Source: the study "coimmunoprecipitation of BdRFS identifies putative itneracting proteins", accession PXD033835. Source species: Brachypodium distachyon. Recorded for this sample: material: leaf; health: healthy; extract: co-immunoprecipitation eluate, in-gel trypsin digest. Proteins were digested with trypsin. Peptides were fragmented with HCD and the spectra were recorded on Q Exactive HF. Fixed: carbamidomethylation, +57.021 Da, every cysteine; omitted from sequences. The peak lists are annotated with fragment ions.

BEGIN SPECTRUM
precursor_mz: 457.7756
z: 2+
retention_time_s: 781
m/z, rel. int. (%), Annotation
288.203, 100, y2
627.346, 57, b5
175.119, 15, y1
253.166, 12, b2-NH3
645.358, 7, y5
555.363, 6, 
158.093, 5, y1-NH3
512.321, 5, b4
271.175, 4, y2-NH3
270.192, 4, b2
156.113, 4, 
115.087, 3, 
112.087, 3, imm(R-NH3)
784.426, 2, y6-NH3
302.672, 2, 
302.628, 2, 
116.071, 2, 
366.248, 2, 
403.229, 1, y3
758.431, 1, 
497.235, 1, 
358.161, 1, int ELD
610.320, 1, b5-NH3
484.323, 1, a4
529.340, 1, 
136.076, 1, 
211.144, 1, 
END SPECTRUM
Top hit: LRELDLR - 0.45; alternatively RLIEDLR - 0.15
Measured neutral mass: 913.537 Da